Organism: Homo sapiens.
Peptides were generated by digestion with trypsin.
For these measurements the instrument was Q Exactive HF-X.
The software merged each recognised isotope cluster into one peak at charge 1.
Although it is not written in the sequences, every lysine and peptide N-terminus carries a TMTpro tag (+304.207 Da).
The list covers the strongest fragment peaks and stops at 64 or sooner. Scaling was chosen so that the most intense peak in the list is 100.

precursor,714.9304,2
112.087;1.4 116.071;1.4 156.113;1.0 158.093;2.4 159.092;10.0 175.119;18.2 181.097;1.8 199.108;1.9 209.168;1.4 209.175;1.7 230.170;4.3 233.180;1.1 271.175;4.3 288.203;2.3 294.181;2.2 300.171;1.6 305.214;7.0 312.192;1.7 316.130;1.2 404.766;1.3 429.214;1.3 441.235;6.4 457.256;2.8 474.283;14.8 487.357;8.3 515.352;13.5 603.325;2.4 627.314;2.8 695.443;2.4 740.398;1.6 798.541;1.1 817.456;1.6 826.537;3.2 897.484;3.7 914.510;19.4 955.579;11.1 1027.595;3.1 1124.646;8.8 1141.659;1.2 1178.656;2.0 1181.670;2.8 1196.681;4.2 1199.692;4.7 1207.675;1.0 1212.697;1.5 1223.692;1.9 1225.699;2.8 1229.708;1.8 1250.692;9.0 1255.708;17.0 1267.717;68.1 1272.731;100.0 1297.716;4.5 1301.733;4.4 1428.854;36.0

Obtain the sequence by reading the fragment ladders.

With m/z 714.9304 and charge 2+, the precursor has a neutral mass of 1427.846 Da.

The y series is read from the C-terminus and starts from water plus a proton (19.018):
y1 175.119: +156.101 = R
y2 288.203: +113.084 = L/I
y3 474.283: +186.080 = W
y4 603.325: +129.042 = E
y6 817.456: +214.131 = a gap, perhaps L/I + T
y7 914.510: +97.054 = P
y8 1027.595: +113.085 = L/I
Difference between MH+ and the last y ion: 401.26 = P with the terminal +304.21

The b series is read from the N-terminus and starts from a proton (1.007):
b2 515.352: +514.345 = a gap, perhaps L/I + P, after taking off the terminal +304.21
b ion 826.537: +311.185 = a gap, not read here
b ion 955.579: +129.042 = E
b ion 1141.659: +186.080 = W
End of the b ladder to MH+ - H2O: 269.18 = a gap, perhaps L/I + R

What the steps support is PLP[214.131]EWLR; they leave the rest open. Any L could be I.

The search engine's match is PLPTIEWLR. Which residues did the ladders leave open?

- TI: calculated 214.132, observed 214.131
Total: 1427.846 Da calculated, 1427.846 Da from the precursor.

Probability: 99%
Ion assignments: 112.087 imm(R-17), 158.093 y1-17, 159.092 imm(W), 175.119 y1, 271.175 y2-17, 288.203 y2, 294.181 int LPT-18, 305.214 tag ion, 312.192 int LPT, 429.214 int IEW, 441.235 int PTIE, 457.256 y3-17, 474.283 y3, 487.357 a2, 515.352 b2, 603.325 y4, 627.314 int PTIEW, 695.443 b4-18, 740.398 int PTIEWL, 798.541 a5, 817.456 y6, 826.537 b5, 897.484 y7-17, 914.510 y7, 955.579 b6, 1027.595 y8, 1141.659 b7, 1428.854 precursor